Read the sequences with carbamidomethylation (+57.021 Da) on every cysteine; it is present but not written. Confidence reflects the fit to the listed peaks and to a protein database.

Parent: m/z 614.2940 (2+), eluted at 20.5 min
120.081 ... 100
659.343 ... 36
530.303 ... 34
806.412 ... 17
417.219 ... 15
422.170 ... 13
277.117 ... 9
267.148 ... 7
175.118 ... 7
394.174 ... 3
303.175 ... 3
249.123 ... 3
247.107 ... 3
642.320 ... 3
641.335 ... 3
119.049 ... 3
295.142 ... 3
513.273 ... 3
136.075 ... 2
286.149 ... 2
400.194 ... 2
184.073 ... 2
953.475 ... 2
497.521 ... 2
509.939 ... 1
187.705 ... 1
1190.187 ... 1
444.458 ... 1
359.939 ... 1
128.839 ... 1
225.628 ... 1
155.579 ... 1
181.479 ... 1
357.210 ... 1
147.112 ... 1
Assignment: (-17.03)-QYFFELNQR (prob. 99%)
Modified residues: cyclisation to pyroglutamate on the N-terminus | Elemental formula: C58H78N14O16 | Precursor error: +1.2 ppm | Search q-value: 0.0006 | Species: Dictyostelium discoideum | Measured neutral mass: 1226.573 Da | Residues whose order the peaks leave open: Q1-Y2
Interpreted peaks:
120.081 ... 100 "imm F"
659.343 ... 36 "y5"
530.303 ... 34 "y4"
806.412 ... 17 "y6"
417.219 ... 15 "y3"
422.170 ... 13 "b3"
277.117 ... 9 "FE internal"
267.148 ... 7 "FF-CO internal"
175.118 ... 7 "y1"
394.174 ... 3 "a3"
303.175 ... 3 "y2"
249.123 ... 3 "FE-CO internal"
247.107 ... 3 "a2"
642.320 ... 3 "y5-NH3"
641.335 ... 3 "y5-H2O"
119.049 ... 3 "unassigned"
295.142 ... 3 "FF internal"
513.273 ... 3 "y4-NH3"
136.075 ... 2 "imm Y"
286.149 ... 2 "y2-NH3"
400.194 ... 2 "y3-NH3"
184.073 ... 2 "unassigned"
953.475 ... 2 "y7"
497.521 ... 2 "unassigned"
509.939 ... 1 "unassigned"
187.705 ... 1 "unassigned"
1190.187 ... 1 "unassigned"
444.458 ... 1 "unassigned"
359.939 ... 1 "unassigned"
128.839 ... 1 "unassigned"
225.628 ... 1 "unassigned"
155.579 ... 1 "unassigned"
181.479 ... 1 "unassigned"
357.210 ... 1 "unassigned"
147.112 ... 1 "unassigned"

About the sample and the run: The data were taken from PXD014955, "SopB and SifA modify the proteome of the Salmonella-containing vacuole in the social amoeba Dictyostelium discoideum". Organisms in this study: Dictyostelium discoideum and Salmonella enterica subsp. enterica serovar Typhimurium str. 14028S. The sample: fraction: gel slice 4. Proteolytic enzyme: trypsin. For these measurements the instrument was Q Exactive and fragmentation was done by HCD.